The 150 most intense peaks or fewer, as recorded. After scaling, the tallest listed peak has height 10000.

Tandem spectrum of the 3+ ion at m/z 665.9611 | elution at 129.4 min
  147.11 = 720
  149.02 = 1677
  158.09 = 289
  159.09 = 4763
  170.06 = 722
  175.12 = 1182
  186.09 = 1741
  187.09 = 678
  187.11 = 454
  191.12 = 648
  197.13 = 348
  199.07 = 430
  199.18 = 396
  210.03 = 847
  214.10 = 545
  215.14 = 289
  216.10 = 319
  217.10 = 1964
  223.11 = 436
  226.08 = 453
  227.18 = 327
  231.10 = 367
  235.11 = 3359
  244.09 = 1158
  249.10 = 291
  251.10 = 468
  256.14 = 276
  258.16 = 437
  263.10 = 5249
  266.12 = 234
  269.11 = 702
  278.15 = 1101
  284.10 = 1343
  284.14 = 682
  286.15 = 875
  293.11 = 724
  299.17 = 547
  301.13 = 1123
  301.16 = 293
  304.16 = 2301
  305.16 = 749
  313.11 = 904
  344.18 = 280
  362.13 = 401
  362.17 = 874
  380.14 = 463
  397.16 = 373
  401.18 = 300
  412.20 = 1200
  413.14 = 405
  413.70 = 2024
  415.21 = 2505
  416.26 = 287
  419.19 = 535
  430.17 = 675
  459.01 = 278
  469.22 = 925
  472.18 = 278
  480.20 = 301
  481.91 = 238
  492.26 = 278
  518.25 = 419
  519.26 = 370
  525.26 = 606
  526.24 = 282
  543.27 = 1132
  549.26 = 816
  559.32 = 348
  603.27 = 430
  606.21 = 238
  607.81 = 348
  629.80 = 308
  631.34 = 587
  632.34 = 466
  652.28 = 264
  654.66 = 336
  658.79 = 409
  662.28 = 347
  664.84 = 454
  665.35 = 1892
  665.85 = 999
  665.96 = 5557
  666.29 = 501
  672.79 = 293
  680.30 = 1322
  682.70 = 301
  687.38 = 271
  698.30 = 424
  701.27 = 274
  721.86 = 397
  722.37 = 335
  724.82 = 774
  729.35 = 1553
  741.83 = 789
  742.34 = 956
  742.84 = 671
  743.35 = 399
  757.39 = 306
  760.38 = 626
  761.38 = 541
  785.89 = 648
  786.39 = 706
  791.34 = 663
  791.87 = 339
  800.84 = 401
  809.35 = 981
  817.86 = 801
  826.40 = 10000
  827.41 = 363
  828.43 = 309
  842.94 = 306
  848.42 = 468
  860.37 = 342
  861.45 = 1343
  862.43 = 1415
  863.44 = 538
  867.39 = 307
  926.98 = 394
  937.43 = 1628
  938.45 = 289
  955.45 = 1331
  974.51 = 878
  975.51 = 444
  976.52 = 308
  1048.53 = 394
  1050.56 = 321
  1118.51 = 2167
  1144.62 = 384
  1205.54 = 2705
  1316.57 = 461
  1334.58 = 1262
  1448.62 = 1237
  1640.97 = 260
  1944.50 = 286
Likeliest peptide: FDVWNESYEPWQHMK (very high, 99%)
Mods: none
Monoisotopic mass: 1994.8621 Da
Error: -0.3 ppm
Cleavages seen: 13 of 14
Precursor neutral mass: 1994.861 Da
Order taken from the database: F1-D2
Peaks accounted for:
| m/z | ion |
|---|---|
| 147.11 | y1 |
| 159.09 | imm W |
| 216.10 | int(NE-CO) |
| 223.11 | int(SY-CO) |
| 226.08 | int(NE-H2O) |
| 235.11 | a2 |
| 244.09 | int(NE) |
| 251.10 | int(SY) |
| 256.14 | int(PW-CO) |
| 258.16 | int(VW-CO) |
| 263.10 | b2 |
| 266.12 | int(QH) |
| 269.11 | int(HM) |
| 278.15 | y2 |
| 284.14 | int(PW) |
| 286.15 | int(VW) |
| 293.11 | int(YE) |
| 301.13 | int(WN) |
| 362.17 | b3 |
| 380.14 | int(ESY) |
| 397.16 | int(QHM) |
| 401.18 | int(DVW) |
| 412.20 | int(PWQ) |
| 413.70 | y6 2+ |
| 415.21 | y3 |
| 430.17 | int(WNE) |
| 469.22 | y7-H2O 2+ |
| 525.26 | y4-H2O |
| 526.24 | y4-NH3 |
| 543.27 | y4 |
| 549.26 | int(PWQH) |
| 603.27 | y9 2+ |
| 658.79 | y10-H2O 2+ |
| 665.96 | precursor 3+ |
| 666.29 | precursor 3+ isotope |
| 680.30 | int(PWQHM) |
| 724.82 | y11 2+ |
| 729.35 | y5 |
| 791.34 | b6 |
| 809.35 | y12-NH3 2+ |
| 817.86 | y12 2+ |
| 826.40 | y6 |
| 827.41 | y6 isotope |
| 867.39 | y13 2+ |
| 937.43 | y7-H2O |
| 955.45 | y7 |
| 1118.51 | y8 |
| 1205.54 | y9 |
| 1316.57 | y10-H2O |
| 1334.58 | y10 |
| 1448.62 | y11 |
Likely interfering peptide: LKGPHISPGYYNNAGLLTELVDER/4 at m/z 664.85, with y1 175.12, y2 304.16, y3 419.19, y4 518.25, y5 631.34, y6 760.38, y10 1144.62

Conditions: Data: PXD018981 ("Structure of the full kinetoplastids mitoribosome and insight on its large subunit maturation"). Species in the dataset: Leishmania tarentolae and Trypanosoma cruzi cruzi. The proteins were cleaved with trypsin. Recorded on Q Exactive.